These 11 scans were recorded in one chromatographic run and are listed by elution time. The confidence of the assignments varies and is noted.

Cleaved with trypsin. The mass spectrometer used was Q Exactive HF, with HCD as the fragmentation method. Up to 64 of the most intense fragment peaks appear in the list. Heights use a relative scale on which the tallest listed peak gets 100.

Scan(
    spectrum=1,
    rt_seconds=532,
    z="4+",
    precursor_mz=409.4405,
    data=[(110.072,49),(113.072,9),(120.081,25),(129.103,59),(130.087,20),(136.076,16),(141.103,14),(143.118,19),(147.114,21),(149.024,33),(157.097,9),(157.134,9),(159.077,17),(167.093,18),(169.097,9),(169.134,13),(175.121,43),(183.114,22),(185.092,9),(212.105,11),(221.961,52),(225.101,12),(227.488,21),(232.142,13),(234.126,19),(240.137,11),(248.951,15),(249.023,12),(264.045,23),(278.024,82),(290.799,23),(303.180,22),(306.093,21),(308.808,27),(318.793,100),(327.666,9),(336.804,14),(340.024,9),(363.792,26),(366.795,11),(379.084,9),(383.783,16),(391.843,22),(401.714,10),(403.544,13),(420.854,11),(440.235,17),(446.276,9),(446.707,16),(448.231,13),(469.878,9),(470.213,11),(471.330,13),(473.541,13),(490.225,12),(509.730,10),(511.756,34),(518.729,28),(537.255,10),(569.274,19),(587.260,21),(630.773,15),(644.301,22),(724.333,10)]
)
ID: LNFSHGSH[+57.0215]EEHAGR (confidence 0.40); alternatively LNFSHGSHE[+57.0215]EHAGR (confidence 0.25); alternatively LNFSHGSHEE[+57.0215]HAGR (confidence 0.05)
Assignments (top candidate): 175.121: y1, 232.142: y2, 303.180: y3, 440.235: y4, 569.274: y5, 446.707: y7++, 490.225: y8++, 518.729: y9++, 587.260: y10++, 391.843: y10+++, 630.773: y11++, 420.854: y11+++, 469.878: y12+++, 212.105: y4-NH3++, 509.730: y9-H2O++, 110.072: imm. H, 120.081: imm. F, 470.213: y12+++ isotope

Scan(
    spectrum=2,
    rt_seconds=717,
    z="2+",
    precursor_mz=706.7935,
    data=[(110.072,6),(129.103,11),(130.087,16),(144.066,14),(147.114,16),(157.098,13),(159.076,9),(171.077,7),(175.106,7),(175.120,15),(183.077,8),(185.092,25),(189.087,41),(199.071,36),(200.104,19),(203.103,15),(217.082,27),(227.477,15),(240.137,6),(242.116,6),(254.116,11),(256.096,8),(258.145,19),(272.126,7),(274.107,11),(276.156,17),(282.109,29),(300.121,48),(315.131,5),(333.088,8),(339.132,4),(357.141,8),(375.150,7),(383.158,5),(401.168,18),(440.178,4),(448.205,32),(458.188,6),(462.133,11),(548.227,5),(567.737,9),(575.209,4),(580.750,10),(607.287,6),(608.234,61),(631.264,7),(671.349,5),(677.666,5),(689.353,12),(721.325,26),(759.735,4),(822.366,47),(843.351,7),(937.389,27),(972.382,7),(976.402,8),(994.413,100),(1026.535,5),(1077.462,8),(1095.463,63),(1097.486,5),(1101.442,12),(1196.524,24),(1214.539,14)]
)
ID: DTTTGDTLC[+57.0215]D[+57.0215]EK (confidence 0.75)
Assignments: 147.114: y1, 276.156: y2, 448.205: y3, 608.234: y4, 721.325: y5, 822.366: y6, 937.389: y7, 994.413: y8, 1095.463: y9, 548.227: y9++, 1196.524: y10, 217.082: b2, 129.103: y1-H2O, 130.087: y1-NH3, 258.145: y2-H2O, 976.402: y8-H2O, 1077.462: y9-H2O, 199.071: b2-H2O, 300.121: b3-H2O, 401.168: b4-H2O, 458.188: b5-H2O, 189.087: a2, 159.076: int(TG), 185.092: int(TT-H2O), 203.103: int(TT), 333.088: int(C[+57.0215]D[+57.0215]), 375.150: int(TTGD), 462.133: int(C[+57.0215]D[+57.0215]E)

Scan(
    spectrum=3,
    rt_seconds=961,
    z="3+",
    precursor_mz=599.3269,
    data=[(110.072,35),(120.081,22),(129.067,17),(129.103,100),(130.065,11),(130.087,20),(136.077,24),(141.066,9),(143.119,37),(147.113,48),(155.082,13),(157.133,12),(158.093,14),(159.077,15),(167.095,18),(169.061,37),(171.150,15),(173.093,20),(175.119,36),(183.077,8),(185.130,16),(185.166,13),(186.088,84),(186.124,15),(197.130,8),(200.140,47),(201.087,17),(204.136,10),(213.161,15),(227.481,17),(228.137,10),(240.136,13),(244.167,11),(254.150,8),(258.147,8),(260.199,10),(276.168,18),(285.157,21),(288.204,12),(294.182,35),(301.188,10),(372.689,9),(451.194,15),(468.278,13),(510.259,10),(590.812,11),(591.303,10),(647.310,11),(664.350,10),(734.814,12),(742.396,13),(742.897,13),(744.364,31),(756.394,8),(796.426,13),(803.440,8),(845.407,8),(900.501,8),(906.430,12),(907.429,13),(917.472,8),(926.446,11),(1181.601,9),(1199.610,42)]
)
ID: GQVLAKPGSITPHTN[+0.9840]FK (confidence 0.98)
Assignments: 147.113: y1, 294.182: y2, 510.259: y4, 647.310: y5, 744.364: y6, 372.689: y6++, 1199.610: y11, 664.350: y12++, 186.088: b2, 285.157: b3, 129.103: y1-H2O, 130.087: y1-NH3, 1181.601: y11-H2O, 591.303: y11-H2O++, 169.061: b2-NH3, 742.897: b15-H2O++, 158.093: a2, 240.136: int(GSI-H2O), 258.147: int(GSI), 451.194: int(PHTN[+0.9840]), 110.072: imm. H, 120.081: imm. F

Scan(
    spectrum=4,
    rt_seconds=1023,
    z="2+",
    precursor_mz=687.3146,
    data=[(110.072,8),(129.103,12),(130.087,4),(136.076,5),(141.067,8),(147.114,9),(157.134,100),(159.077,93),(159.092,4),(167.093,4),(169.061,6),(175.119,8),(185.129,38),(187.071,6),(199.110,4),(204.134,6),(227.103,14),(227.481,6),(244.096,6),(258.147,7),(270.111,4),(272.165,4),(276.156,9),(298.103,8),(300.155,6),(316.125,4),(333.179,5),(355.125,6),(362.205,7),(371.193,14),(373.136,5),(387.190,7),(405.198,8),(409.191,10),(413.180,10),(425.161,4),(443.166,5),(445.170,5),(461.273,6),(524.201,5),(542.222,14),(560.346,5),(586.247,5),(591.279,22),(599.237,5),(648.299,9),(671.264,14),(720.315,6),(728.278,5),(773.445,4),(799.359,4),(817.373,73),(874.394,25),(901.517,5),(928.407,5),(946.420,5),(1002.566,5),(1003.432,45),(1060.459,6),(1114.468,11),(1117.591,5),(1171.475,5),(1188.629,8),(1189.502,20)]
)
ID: ALE[+57.0215]GEPEWEEK (confidence 0.75)
Assignments: 147.114: y1, 276.156: y2, 405.198: y3, 591.279: y4, 720.315: y5, 817.373: y6, 409.191: y6++, 946.420: y7, 1003.432: y8, 1189.502: y9, 185.129: b2, 371.193: b3, 129.103: y1-H2O, 130.087: y1-NH3, 258.147: y2-H2O, 387.190: y3-H2O, 799.359: y6-H2O, 928.407: y7-H2O, 586.247: y9-H2O++, 157.134: a2, 159.077: int(GE-CO), 169.061: int(GE-H2O), 187.071: int(GE), 199.110: int(EP-CO), 227.103: int(EP), 300.155: int(LE[+57.0215]), 355.125: int(E[+57.0215]GE-H2O), 373.136: int(E[+57.0215]GE), 413.180: int(PEW), 445.170: int(EWE), 542.222: int(EPEW), 671.264: int(PEWEE), 159.092: imm. W

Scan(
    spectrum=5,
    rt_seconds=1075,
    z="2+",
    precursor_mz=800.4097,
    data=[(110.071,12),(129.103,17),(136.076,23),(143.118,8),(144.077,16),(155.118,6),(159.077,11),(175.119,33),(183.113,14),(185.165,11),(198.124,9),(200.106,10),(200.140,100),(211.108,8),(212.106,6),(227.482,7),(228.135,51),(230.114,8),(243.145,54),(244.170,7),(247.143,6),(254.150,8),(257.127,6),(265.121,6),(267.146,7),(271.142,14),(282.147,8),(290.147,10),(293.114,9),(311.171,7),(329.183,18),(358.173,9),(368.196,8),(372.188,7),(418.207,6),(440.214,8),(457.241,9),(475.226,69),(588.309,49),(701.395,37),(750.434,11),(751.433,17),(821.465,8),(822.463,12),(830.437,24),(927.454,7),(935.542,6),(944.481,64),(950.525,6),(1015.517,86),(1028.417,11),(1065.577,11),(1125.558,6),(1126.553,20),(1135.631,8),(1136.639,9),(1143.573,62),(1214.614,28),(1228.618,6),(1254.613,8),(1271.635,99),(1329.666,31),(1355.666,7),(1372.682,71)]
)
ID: QLSGAKNAGNDQQIR (confidence 0.25); alternatively AVYEAEIAPHLEAGK isolated at M+2 (confidence 0.10)
Assignments (top candidate): 175.119: y1, 1143.573: y10, 1214.614: y11, 1271.635: y12, 329.183: b3, 457.241: b5, 1125.558: y10-H2O, 1126.553: y10-NH3, 1254.613: y12-NH3, 311.171: b3-H2O, 368.196: b4-H2O, 440.214: b5-NH3

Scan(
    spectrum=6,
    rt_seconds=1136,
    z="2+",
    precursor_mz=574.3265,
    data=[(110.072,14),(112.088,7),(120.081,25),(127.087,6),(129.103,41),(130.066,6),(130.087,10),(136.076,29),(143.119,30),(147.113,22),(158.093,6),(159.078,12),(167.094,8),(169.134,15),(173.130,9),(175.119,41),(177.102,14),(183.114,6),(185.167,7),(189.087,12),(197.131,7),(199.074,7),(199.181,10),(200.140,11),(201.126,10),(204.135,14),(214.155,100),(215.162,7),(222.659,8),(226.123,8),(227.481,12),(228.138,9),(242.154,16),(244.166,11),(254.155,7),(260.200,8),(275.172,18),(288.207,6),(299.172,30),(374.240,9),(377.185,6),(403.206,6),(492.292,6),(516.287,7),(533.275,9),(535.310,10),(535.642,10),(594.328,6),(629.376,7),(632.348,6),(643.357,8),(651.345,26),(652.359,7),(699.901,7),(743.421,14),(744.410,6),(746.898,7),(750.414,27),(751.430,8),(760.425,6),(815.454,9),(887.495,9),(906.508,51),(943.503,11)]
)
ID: [+57.0215]-AIGVVGGYVAGK (confidence 0.70)
Assignments: 147.113: y1, 204.135: y2, 275.172: y3, 374.240: y4, 594.328: y6, 651.345: y7, 750.414: y8, 906.508: y10, 242.154: b2, 299.172: b3, 129.103: y1-H2O, 130.087: y1-NH3, 214.155: a2, 377.185: int(VGGY), 136.076: imm. Y

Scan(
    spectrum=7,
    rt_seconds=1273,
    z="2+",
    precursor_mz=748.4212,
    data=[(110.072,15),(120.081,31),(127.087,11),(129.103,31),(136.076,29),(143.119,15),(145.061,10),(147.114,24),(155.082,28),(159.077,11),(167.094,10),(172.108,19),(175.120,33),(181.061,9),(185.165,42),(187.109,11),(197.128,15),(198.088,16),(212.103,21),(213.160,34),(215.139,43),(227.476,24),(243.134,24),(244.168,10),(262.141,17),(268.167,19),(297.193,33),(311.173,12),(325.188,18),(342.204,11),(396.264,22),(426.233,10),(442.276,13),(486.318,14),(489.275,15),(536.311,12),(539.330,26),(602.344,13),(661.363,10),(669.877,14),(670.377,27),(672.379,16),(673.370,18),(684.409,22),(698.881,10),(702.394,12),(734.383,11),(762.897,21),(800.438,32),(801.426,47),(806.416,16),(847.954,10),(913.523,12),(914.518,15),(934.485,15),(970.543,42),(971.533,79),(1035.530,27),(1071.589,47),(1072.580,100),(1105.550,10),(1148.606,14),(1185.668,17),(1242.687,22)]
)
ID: VGPGLTGIQAD[+57.0215]AIAR (confidence 0.70)
Assignments: 175.120: y1, 673.370: y6, 801.426: y7, 914.518: y8, 971.533: y9, 1072.580: y10, 1185.668: y11, 1242.687: y12, 670.377: y13++, 698.881: y14++, 311.173: b4, 661.363: y13-H2O++, 129.103: a2, 212.103: int(GPG), 268.167: int(PGL), 325.188: int(GPGL)

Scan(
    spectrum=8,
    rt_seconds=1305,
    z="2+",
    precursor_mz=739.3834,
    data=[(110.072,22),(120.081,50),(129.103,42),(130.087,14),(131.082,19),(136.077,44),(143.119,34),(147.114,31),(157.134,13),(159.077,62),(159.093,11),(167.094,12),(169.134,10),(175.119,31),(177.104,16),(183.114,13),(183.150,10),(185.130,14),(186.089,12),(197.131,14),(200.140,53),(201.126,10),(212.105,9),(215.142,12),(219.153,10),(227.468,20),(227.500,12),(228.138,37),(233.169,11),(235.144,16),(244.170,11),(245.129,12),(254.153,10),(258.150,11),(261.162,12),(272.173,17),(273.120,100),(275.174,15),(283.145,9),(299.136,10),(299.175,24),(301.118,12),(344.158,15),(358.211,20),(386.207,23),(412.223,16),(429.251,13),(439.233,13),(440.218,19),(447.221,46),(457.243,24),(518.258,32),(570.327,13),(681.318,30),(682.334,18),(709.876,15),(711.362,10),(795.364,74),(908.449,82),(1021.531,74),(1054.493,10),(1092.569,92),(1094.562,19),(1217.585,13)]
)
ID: SANIALINYAD[+57.0215]GAK (confidence 0.75)
Assignments: 147.114: y1, 275.174: y3, 447.221: y4, 518.258: y5, 681.318: y6, 795.364: y7, 908.449: y8, 1021.531: y9, 1092.569: y10, 159.077: b2, 273.120: b3, 386.207: b4, 457.243: b5, 570.327: b6, 129.103: y1-H2O, 130.087: y1-NH3, 200.140: y2-H2O, 201.126: y2-NH3, 258.150: y3-NH3, 439.233: b5-H2O, 440.218: b5-NH3, 131.082: a2, 245.129: a3, 358.211: a4, 157.134: int(IA-CO), 185.130: int(IA), 186.089: int(AN), 299.175: int(ANI), 136.077: imm. Y

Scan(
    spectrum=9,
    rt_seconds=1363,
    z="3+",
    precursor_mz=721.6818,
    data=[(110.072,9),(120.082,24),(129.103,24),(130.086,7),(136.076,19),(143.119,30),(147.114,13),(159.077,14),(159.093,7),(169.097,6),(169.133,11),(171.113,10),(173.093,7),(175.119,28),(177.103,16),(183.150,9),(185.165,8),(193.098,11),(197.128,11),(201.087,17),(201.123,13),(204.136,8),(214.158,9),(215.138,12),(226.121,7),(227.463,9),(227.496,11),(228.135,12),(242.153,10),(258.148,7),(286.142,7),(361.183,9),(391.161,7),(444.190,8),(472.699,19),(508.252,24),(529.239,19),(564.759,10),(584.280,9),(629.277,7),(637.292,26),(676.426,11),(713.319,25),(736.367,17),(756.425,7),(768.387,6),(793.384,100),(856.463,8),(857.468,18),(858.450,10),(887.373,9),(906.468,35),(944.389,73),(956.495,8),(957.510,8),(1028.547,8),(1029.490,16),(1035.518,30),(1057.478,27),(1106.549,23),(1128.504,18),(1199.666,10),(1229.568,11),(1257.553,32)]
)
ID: no peptide assigned

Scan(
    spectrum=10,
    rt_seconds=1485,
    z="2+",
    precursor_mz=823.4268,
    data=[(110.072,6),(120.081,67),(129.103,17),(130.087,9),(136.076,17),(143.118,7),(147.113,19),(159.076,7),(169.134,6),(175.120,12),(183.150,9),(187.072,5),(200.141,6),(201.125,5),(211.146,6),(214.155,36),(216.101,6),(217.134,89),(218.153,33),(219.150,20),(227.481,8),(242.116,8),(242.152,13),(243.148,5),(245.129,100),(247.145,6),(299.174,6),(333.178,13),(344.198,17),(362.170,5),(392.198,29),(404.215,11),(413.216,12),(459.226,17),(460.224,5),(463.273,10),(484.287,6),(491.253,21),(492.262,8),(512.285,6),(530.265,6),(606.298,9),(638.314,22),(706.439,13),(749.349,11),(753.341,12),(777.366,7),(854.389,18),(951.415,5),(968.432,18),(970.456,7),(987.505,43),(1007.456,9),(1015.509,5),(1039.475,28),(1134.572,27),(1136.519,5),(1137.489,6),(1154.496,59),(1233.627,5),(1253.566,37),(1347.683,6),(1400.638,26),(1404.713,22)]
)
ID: [+57.0215]-ALGGGVFPISC[+57.0215]VAANR (confidence 0.35)
Assignments: 175.120: y1, 777.366: y7, 987.505: y9, 1134.572: y10, 1233.627: y11, 1347.683: y13, 1404.713: y14, 242.152: b2, 299.174: b3, 413.216: b5, 512.285: b6, 214.155: a2, 484.287: a6, 344.198: int(VFP), 460.224: int(ISC[+57.0215]V), 120.081: imm. F

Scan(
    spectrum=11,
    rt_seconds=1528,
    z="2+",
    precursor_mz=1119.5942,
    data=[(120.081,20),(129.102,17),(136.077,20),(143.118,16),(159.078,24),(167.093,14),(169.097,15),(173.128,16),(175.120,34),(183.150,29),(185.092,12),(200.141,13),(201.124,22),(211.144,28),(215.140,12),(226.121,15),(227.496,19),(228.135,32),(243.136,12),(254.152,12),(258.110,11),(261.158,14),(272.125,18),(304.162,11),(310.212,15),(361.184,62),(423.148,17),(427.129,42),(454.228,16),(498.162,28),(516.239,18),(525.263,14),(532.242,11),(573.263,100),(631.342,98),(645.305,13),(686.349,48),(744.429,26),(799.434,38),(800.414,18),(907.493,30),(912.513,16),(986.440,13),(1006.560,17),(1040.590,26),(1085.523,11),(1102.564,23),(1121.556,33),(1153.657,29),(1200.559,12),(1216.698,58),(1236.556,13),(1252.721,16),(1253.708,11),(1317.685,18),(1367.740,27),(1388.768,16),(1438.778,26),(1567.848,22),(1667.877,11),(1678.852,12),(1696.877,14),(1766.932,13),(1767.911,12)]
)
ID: TVAEAAQEADVIQILLPDE[+57.0215]R (confidence 0.25); alternatively TVAEAAQEADVIQILLPD[+57.0215]ER (confidence 0.10)
Assignments (top candidate): 175.120: y1, 361.184: y2, 573.263: y4, 686.349: y5, 799.434: y6, 912.513: y7, 1040.590: y8, 1153.657: y9, 1252.721: y10, 1367.740: y11, 1438.778: y12, 1567.848: y13, 1766.932: y15, 201.124: b2, 986.440: b10, 1085.523: b11, 1678.852: y14-NH3, 254.152: b3-H2O, 454.228: b5-H2O, 525.263: b6-H2O, 173.128: a2, 272.125: int(AEA)